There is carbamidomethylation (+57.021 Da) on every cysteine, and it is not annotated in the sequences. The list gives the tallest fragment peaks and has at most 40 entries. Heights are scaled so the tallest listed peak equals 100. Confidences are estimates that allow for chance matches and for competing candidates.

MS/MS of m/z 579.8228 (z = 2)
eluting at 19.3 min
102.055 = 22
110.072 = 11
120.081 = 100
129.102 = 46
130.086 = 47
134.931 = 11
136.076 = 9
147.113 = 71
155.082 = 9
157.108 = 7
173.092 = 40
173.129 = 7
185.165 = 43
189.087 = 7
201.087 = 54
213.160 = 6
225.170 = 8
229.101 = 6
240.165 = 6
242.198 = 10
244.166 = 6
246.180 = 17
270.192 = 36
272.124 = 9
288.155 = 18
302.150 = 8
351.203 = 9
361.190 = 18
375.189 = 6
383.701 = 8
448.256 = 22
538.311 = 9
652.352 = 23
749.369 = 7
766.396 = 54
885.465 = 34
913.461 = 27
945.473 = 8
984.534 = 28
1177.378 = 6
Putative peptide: RIPGNNNFVK
Assignment confidence: firm
Close rivals: none in contention
Mass error: +0.4 ppm
Bonds covered: 6 of 9
From protein: Glycerol kinase (Gk, Q64516)
Residues whose order the peaks leave open: R1-I2, P3-N5
Identified fragments: y1 = 147.113, y2 = 246.180, b2 = 270.192, b5 = 538.311, b6 = 652.352, b7 = 766.396, b7^2+ = 383.701, b8 = 913.461, y1-18 = 129.102, y1-17 = 130.086, b7-17 = 749.369, b7-17^2+ = 375.189, a2 = 242.198, a8 = 885.465, internal PG = 155.082, Imm-F = 120.081

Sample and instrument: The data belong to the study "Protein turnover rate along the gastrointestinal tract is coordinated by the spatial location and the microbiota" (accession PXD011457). The analysed material came from Mus musculus. Sample details: treatment: germ-free. Protease: trypsin. For these spectra the fragmentation method was HCD.